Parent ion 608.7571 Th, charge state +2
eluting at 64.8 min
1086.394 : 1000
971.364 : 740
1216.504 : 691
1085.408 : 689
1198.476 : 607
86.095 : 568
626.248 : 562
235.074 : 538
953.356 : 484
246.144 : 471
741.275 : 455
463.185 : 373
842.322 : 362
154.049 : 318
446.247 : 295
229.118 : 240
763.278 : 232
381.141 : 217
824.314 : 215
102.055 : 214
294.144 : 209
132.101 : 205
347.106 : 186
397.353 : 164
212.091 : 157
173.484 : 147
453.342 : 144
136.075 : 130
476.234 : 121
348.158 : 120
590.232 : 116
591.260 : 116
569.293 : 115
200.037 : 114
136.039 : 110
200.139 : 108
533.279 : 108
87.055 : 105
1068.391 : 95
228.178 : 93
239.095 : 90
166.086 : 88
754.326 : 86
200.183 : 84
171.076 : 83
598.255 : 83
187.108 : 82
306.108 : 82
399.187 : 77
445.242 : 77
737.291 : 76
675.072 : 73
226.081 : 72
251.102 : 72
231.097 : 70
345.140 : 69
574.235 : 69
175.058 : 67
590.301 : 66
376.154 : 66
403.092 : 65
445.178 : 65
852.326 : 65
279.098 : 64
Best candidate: SM[Oxidation]LDYDTENL, 0.99
Modifications: oxidation on M2; Molecular formula: C50H77N11O22S; Monoisotopic mass: 1215.4965 Da; Precursor error: +2.6 ppm; Bonds covered: 8 of 9
Fragment assignments:
1086.394 : 1000 ?
971.364 : 740 b8
1216.504 : 691 p
1085.408 : 689 b9
1198.476 : 607 ?
86.095 : 568 immonium L/I
626.248 : 562 b5
235.074 : 538 b2
953.356 : 484 b8-H2O
246.144 : 471 y2
741.275 : 455 b6
463.185 : 373 b4
842.322 : 362 b7
154.049 : 318 ?
446.247 : 295 ?
229.118 : 240 y2-NH3
763.278 : 232 ?
381.141 : 217 ?
824.314 : 215 b7-H2O
102.055 : 214 immonium E
294.144 : 209 ?
132.101 : 205 y1
347.106 : 186 ?
397.353 : 164 ?
212.091 : 157 ?
173.484 : 147 ?
453.342 : 144 ?
136.075 : 130 immonium Y
476.234 : 121 y4
348.158 : 120 b3
590.232 : 116 ?
591.260 : 116 y5
569.293 : 115 ?
200.037 : 114 ?
136.039 : 110 ?
200.139 : 108 ?
533.279 : 108 ?
87.055 : 105 immonium N
1068.391 : 95 ?
228.178 : 93 ?
239.095 : 90 ?
166.086 : 88 ?
754.326 : 86 y6
200.183 : 84 ?
171.076 : 83 b2-CH4SO
598.255 : 83 a5
187.108 : 82 ?
306.108 : 82 ?
399.187 : 77 b4-CH4SO
445.242 : 77 ?
737.291 : 76 y6-NH3
675.072 : 73 ?
226.081 : 72 ?
251.102 : 72 DY-CO internal
231.097 : 70 TE internal
345.140 : 69 TEN internal
574.235 : 69 y5-NH3
175.058 : 67 ?
590.301 : 66 ?
376.154 : 66 M[Oxidation]LD internal
403.092 : 65 ?
445.178 : 65 b4-H2O
852.326 : 65 y7-NH3
279.098 : 64 DY internal

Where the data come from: This one is from Homo sapiens. Keep in mind that nobody digested this sample with a protease before measuring it. The mass spectrometer used for acquisition was Orbitrap Fusion.